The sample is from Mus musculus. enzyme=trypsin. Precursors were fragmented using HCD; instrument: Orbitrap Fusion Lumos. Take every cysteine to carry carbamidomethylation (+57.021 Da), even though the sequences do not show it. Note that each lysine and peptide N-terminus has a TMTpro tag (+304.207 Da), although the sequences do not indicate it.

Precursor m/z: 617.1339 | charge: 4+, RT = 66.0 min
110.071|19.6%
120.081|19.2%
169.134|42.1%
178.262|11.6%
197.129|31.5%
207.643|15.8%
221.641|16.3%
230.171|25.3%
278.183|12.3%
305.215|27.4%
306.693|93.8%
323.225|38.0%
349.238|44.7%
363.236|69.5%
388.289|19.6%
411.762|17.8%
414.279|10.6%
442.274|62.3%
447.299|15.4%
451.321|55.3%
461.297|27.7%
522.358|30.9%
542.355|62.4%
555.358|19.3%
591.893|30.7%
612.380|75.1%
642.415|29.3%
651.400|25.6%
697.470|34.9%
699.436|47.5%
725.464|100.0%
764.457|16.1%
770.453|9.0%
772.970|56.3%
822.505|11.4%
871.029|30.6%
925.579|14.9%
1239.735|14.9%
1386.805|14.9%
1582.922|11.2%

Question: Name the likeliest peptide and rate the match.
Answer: HLGLPVFNTVKEAK
Reliability: firm

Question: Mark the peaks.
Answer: imm. H = 110.07 | imm. F = 120.08 | internal-PV-CO = 169.13 | internal-PV = 197.13 | b1++ = 221.64 | b2++ = 278.18 | intact tag = 305.22 | b3++ = 306.69 | b4++ = 363.24 | b5++ = 411.76 | a1 = 414.28 | b1 = 442.27 | y1 = 451.32 | b6++ = 461.30 | y2 = 522.36 | y4++ = 542.36 | b2 = 555.36 | y5++ = 591.89 | b3 = 612.38 | y6++ = 642.42 | y3 = 651.40 | a4 = 697.47 | y7++ = 699.44 | b4 = 725.46 | y8-NH3++ = 764.46 | y8++ = 772.97 | precursor+++ = 822.51 | y10++ = 871.03

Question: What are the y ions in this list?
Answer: y1, y2, y3, y4, y5, y6, y7, y8 and y10.

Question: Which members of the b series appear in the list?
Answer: b1, b2, b3, b4, b5 and b6.

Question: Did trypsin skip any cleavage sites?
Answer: 1 missed: after K11.

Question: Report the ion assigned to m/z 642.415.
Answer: Ion: y6++. m/z: 642.415. Corresponds to the last 6 residues (TVKEAK), charge 2+.